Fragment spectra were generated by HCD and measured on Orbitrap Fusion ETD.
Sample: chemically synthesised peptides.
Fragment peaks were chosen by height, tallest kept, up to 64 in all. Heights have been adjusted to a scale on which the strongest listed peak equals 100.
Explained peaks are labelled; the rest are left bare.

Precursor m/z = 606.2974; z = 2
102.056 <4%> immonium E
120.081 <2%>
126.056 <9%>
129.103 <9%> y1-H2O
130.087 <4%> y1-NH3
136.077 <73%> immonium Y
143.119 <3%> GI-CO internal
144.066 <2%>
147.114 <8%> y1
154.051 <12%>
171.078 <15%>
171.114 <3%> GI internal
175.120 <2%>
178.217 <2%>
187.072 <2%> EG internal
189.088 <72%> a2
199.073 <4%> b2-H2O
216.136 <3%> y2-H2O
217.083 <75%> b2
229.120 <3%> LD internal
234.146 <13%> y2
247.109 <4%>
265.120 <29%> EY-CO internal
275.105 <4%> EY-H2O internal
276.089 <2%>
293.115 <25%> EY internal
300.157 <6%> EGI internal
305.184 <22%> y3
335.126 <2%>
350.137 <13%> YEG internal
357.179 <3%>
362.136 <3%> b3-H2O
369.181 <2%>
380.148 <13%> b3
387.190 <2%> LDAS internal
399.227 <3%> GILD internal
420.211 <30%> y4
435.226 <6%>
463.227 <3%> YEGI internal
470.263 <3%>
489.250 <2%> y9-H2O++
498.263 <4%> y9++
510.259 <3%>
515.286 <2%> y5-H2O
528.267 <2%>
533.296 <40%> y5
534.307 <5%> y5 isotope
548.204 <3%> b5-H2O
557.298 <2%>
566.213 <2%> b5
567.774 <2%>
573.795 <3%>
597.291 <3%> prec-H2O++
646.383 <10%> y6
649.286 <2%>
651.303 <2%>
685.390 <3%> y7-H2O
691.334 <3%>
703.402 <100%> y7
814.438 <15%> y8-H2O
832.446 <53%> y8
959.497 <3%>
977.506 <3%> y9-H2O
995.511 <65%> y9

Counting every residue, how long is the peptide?
The peptide is 11 residues long.

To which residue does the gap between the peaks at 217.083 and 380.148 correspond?
The observed gap, 163.065, agrees with the residue mass of tyrosine (Y), 163.063.

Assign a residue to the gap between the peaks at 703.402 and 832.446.
Difference 129.044, in line with glutamate (E) (residue mass 129.043).

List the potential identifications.
SEYEGILDASK (99%)

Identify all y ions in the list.
y1, y2, y3, y4, y5, y6, y7, y8 and y9.

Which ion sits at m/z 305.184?
m/z 305.184 = y3; the last 3 residues (ASK), charge 1+.